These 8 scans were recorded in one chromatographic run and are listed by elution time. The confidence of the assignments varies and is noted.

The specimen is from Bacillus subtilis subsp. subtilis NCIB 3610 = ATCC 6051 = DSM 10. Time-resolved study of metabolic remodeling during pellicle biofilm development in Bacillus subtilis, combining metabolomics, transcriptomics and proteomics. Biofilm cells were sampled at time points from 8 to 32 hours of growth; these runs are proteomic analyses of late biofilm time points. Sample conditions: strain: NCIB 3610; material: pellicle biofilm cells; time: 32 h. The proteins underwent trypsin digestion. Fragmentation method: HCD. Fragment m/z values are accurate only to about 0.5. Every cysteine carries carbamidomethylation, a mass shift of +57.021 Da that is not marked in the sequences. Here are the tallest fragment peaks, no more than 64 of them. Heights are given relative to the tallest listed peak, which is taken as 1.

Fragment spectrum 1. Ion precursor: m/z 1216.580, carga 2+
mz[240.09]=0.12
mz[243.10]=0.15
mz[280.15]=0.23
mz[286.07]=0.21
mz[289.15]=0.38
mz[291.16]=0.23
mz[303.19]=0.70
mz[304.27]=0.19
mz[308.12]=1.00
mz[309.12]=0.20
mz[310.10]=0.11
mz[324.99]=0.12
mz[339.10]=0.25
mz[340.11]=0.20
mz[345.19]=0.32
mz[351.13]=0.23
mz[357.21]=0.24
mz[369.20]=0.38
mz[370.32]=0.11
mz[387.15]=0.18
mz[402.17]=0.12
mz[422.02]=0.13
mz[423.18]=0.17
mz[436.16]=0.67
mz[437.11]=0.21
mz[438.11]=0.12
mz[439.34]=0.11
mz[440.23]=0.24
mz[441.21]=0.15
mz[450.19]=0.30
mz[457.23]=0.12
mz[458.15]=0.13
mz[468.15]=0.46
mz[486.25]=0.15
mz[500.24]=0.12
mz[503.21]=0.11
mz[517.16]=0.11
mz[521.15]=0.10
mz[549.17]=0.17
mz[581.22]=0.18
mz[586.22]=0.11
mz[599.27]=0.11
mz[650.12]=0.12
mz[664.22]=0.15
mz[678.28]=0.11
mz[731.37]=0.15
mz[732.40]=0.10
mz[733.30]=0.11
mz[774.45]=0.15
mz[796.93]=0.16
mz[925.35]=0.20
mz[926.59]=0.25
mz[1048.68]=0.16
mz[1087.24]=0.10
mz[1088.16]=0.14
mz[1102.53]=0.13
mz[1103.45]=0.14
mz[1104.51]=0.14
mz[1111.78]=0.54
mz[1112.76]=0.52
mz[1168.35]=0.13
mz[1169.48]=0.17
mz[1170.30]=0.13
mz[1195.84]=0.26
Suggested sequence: EGVTVLNQTPSAFYQFM[+15.9949]QAER
Assignment confidence: firm, 99%
Fragment assignments:
503.21	y_4
650.12	y_5
286.07	b_3
387.15	b_4
486.25	b_5
599.27	b_6
369.20	b_4-H2O
468.15	b_5-H2O
581.22	b_6-H2O
458.15	a_5
925.35	y_7 or b_9-NH3
370.32	b_4-H2O M+1

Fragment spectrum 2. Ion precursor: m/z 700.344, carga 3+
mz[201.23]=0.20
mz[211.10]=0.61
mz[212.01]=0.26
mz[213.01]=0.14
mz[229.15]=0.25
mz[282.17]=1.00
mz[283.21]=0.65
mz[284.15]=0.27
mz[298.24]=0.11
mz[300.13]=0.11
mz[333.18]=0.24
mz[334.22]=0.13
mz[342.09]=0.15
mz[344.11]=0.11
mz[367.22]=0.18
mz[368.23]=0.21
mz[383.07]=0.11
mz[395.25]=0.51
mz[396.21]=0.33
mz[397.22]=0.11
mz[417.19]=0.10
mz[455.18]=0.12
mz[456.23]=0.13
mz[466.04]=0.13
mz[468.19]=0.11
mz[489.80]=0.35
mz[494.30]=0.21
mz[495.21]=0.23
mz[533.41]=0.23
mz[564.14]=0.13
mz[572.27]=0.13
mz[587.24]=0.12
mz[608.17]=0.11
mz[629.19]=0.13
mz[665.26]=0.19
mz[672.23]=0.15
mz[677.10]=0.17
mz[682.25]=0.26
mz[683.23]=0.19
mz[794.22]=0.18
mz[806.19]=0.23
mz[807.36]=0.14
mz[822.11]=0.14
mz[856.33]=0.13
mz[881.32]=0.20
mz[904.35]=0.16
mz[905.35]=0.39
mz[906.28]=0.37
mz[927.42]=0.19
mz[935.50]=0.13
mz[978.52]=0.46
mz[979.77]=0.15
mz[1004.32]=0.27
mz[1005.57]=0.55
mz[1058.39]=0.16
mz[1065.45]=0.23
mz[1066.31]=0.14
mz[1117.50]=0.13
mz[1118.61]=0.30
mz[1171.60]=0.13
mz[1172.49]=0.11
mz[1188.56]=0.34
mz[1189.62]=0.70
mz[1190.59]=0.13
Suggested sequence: YFQGYYLVSPSETFLER
Assignment confidence: firm, 99%
Fragment assignments:
417.19	y_3
564.14	y_4
665.26	y_5
333.18	y_5^2+
881.32	y_7
978.52	y_8
489.80	y_8^2+
1065.45	y_9
533.41	y_9^2+
935.50	b_7
468.19	a_4 or b_7^2+
1066.31	y_9 M+1

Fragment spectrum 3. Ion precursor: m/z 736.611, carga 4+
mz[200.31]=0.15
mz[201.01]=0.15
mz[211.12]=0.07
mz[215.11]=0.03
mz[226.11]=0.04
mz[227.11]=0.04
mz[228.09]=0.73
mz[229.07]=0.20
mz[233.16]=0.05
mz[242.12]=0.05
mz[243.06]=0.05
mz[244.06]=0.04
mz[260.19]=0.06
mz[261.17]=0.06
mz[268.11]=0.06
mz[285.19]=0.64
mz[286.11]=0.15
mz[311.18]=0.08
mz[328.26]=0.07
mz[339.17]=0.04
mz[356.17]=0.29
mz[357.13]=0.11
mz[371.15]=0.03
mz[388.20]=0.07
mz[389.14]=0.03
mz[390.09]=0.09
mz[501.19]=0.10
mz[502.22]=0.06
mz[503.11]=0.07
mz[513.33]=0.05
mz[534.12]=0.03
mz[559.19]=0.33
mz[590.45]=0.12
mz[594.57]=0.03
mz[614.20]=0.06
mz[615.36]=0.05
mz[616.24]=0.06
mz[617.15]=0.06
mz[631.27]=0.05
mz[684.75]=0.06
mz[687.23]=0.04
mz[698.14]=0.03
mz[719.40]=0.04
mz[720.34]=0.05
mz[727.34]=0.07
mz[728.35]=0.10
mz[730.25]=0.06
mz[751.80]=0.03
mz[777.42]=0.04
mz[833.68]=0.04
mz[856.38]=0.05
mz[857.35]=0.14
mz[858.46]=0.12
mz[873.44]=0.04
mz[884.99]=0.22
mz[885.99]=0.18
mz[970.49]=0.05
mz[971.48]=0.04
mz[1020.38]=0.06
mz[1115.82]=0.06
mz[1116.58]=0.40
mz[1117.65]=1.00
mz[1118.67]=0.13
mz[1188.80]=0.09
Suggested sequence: EAQSDVEEGADFLIVKPSLSYMDIMR
Assignment confidence: tentative, 45%
Other candidates: another sequence or form (tentative, 55%)
Fragment assignments:
833.68	y_14^2+
201.01	b_2
311.18	b_3-H2O
857.35	b_16-H2O^2+

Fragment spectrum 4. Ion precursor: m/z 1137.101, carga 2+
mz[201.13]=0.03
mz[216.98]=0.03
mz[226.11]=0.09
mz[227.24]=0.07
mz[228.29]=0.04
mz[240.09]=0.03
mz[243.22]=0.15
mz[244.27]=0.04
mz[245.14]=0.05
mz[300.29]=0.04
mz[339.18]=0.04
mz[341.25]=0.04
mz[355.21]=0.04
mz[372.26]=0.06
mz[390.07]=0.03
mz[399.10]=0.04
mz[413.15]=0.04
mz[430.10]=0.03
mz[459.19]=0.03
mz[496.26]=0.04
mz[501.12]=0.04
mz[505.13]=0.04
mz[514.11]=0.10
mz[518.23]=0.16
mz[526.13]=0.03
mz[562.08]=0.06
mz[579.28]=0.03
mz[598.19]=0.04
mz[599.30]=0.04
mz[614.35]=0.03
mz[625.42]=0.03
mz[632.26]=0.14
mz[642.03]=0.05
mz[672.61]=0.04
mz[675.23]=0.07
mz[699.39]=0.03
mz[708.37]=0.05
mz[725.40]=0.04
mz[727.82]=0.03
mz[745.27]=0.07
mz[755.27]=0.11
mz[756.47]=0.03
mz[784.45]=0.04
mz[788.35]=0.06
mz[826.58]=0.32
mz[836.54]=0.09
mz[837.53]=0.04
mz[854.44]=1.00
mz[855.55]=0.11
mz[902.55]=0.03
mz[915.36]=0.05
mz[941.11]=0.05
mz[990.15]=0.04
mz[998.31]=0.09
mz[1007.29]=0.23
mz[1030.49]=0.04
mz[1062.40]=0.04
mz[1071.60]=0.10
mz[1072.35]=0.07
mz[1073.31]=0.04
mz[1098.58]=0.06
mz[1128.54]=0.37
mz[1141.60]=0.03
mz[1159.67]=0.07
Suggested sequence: ELRDQLVPFMEGLLNKEEI
Assignment confidence: firm, 99%
Fragment assignments:
390.07	y_3
518.23	y_4
632.26	y_5
745.27	y_6
915.36	y_8
243.22	b_2
399.10	b_3
514.11	b_4
755.27	b_6
854.44	b_7
1098.58	b_9
1071.60	b_18^2+
501.12	y_4-NH3
226.11	b_2-NH3
496.26	b_4-H2O
836.54	b_7-H2O
826.58	a_7
1007.29	b_17^2+ or y_17-H2O^2+
855.55	b_7 M+1

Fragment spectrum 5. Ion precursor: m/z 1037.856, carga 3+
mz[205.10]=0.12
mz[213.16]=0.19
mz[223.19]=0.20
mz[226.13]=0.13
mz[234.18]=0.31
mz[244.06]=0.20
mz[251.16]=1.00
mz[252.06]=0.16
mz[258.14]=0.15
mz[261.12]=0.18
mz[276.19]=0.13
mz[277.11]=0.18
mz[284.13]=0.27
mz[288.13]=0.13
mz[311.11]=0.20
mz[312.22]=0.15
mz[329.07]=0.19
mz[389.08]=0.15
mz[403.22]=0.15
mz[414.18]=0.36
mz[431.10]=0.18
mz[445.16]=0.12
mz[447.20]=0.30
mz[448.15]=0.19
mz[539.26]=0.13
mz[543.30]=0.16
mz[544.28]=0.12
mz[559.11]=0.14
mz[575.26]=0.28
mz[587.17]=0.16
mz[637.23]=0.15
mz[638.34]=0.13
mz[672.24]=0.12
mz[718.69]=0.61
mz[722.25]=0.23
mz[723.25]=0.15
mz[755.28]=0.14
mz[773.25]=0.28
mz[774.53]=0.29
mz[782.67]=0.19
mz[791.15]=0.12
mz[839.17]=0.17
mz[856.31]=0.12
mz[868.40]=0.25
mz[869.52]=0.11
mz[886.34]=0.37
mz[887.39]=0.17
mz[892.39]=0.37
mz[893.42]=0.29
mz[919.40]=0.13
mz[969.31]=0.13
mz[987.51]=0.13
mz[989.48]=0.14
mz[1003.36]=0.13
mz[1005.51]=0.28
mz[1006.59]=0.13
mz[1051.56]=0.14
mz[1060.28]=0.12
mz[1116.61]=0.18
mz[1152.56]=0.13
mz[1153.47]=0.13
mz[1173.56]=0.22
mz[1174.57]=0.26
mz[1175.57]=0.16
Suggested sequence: LHYEETITEGFENIPDAFLGLFKGENK
Assignment confidence: good, 90%
Fragment assignments:
261.12	y_2
447.20	y_4
575.26	y_5
288.13	y_5^2+
722.25	y_6
892.39	y_8
1005.51	y_9
1152.56	y_10
718.69	y_13^2+
251.16	b_2
414.18	b_3
543.30	b_4
672.24	b_5
773.25	b_6
886.34	b_7
1116.61	b_9
1173.56	b_10
839.17	b_14^2+
244.06	y_2-NH3
755.28	b_6-H2O
868.40	b_7-H2O
223.19	a_2
987.51	b_8 or y_9-H2O
869.52	b_7-H2O M+1
1006.59	y_9 M+1

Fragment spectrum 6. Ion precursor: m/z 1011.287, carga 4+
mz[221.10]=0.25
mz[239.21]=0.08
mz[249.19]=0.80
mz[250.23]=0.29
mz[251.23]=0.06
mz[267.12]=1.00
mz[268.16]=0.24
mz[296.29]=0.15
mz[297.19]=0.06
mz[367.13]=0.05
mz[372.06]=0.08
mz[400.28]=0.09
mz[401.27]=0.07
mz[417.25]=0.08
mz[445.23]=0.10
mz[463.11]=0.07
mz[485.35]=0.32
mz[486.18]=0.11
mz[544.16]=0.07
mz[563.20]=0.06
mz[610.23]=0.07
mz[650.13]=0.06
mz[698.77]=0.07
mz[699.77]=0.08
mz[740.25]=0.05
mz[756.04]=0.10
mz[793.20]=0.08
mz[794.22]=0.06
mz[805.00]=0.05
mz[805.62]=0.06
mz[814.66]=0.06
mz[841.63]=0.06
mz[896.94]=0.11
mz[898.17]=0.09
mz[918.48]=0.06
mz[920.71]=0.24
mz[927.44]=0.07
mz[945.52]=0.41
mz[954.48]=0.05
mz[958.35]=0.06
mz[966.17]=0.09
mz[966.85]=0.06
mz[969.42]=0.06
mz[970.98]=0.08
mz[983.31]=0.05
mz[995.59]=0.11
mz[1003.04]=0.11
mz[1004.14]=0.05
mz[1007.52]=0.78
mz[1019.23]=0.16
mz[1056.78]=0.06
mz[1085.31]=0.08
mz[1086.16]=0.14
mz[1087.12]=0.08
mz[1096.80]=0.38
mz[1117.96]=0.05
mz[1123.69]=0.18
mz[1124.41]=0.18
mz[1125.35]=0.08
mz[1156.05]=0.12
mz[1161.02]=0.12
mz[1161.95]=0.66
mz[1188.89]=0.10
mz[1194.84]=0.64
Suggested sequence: EHPVVINSIASHHGDEEPTSIIAVLVAAADALSAARPGAR
Assignment confidence: good, 90%
Fragment assignments:
400.28	y_4
969.42	y_10
485.35	y_10^2+
805.00	y_17^2+
896.94	y_19^2+
1123.69	y_34^3+
267.12	b_2
463.11	b_4
249.19	b_2-H2O
445.23	b_4-H2O
239.21	a_2
966.17	y_29^3+ or b_18-H2O^2+
1161.02	y_24^2+ or y_35^3+

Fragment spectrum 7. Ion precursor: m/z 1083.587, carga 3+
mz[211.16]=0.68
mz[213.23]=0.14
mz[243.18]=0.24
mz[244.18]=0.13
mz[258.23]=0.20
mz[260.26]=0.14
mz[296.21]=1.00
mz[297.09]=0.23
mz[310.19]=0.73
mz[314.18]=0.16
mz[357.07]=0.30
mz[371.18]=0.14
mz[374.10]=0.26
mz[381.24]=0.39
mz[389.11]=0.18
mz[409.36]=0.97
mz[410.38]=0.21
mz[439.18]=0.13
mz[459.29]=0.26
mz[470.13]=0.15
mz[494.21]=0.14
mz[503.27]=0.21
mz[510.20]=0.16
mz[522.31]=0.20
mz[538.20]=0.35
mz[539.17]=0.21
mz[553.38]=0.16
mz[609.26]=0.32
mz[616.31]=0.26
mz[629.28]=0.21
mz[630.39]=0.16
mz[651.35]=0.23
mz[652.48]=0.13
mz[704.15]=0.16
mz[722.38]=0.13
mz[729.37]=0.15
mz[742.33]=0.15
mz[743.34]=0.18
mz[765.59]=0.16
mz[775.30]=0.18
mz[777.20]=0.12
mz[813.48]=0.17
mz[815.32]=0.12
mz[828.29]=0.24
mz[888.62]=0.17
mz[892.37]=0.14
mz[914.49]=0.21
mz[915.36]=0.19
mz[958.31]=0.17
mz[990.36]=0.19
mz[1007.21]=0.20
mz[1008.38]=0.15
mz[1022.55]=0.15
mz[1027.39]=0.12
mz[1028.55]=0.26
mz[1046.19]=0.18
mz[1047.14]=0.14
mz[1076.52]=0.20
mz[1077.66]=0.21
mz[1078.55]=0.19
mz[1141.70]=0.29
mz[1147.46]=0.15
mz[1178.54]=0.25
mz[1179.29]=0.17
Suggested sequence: IPVVLEAGDQTIELAGLHEELEYLLENIK
Assignment confidence: firm, 99%
Fragment assignments:
260.26	y_2
374.10	y_3
503.27	y_4
616.31	y_5
729.37	y_6
892.37	y_7
765.59	y_12^2+
1007.21	y_17^2+
1046.19	y_28^3+
211.16	b_2
310.19	b_3
409.36	b_4
522.31	b_5
651.35	b_6
722.38	b_7
1022.55	b_10
243.18	y_2-NH3
1077.66	prec-H2O^3+
410.38	b_4 M+1

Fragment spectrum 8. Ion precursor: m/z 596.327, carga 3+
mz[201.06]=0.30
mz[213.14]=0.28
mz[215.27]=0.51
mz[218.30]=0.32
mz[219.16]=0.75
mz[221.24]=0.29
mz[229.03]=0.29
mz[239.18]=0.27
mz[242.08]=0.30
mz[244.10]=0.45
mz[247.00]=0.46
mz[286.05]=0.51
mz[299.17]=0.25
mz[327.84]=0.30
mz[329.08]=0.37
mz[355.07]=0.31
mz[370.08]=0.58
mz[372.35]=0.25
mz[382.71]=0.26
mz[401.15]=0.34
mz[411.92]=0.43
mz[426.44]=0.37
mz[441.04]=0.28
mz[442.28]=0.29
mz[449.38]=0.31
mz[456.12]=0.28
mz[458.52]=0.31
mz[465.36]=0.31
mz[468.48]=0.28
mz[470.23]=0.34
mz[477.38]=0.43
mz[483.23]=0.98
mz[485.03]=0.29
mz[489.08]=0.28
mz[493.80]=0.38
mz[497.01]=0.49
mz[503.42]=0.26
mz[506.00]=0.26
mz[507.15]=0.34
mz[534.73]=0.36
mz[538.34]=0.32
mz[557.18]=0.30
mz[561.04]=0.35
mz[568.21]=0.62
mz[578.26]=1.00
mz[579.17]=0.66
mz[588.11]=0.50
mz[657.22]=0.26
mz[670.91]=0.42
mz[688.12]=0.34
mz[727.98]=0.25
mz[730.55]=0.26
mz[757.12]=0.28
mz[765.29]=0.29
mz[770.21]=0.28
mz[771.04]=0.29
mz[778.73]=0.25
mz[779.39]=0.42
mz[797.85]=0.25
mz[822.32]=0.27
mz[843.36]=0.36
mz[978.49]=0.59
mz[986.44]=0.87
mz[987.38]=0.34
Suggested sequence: FVITNLITDISEFFK
Assignment confidence: good, 95%
Fragment assignments:
441.04	y_3
221.24	y_3^2+
657.22	y_5
770.21	y_6
986.44	y_8
493.80	y_8^2+
771.04	y_13^2+
247.00	b_2
688.12	b_6
401.15	b_7^2+
229.03	b_2-H2O
219.16	a_2
987.38	y_8 M+1